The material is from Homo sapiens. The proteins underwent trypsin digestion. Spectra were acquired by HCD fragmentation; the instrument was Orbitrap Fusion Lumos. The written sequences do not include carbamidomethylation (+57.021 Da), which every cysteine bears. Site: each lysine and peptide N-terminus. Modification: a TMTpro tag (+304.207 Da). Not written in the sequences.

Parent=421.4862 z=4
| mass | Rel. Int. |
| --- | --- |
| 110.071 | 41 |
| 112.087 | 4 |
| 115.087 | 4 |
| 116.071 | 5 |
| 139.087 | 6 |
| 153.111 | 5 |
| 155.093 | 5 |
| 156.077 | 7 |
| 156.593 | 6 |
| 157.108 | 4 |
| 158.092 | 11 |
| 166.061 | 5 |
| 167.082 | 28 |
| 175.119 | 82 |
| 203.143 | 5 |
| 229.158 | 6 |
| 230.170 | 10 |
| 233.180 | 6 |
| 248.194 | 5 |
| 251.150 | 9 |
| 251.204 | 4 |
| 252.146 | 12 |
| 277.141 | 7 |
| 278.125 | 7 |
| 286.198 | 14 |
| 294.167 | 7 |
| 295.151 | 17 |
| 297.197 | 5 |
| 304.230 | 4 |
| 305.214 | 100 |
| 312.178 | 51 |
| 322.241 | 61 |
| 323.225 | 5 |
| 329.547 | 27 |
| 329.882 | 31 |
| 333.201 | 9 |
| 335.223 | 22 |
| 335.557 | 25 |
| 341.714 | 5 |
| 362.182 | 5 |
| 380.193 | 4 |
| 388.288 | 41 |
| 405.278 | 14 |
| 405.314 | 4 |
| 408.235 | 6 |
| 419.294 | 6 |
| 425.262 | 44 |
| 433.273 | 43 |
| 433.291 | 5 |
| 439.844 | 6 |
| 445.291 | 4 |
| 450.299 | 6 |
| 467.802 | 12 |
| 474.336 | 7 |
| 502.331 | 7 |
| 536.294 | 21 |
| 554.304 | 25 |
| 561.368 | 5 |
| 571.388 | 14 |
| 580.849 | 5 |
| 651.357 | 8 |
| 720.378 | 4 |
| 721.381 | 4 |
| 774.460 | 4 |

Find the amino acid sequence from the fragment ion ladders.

With a charge of 4+, the precursor at m/z 421.4862 amounts to 1681.916 Da as a neutral molecule.

From a start of water plus a proton (19.018), the y ions read from the C-terminal end:
y1 175.119: +156.101 = R
y2 312.178: +137.059 = H
y3 425.262: +113.084 = L/I
y4 554.304: +129.042 = E
y5 651.357: +97.053 = P
Whole peptide (MH+) minus the last y ion: 1031.57 = unidentified residues

Reading, N- to C-terminus: [1031.57]PELHR (unresolved stretches are given as masses). Leu and Ile weigh the same, so both are written L.

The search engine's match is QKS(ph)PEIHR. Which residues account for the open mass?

Gap 1031.57 -> (tmtpro)-QK(tmtpro)S(ph) (1031.566)
Its calculated mass is 1681.916 Da, and the precursor gives 1681.916.

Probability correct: 99%
Ion assignments: 175.119 y1 | 312.178 y2 | 156.593 y2++ | 425.262 y3 | 554.304 y4 | 651.357 y5 | 433.273 b1 | 433.291 b2++ | 157.108 y1-H2O | 158.092 y1-NH3 | 294.167 y2-H2O | 295.151 y2-NH3 | 408.235 y3-NH3 | 536.294 y4-H2O | 720.378 y6-H3PO4 | 467.802 b3-H3PO4++ | 580.849 b5-H3PO4++ | 405.278 a1 | 251.150 internal IH | 362.182 internal EIH-H2O | 380.193 internal EIH | 110.071 imm H | 112.087 imm R-NH3 | 305.214 whole tag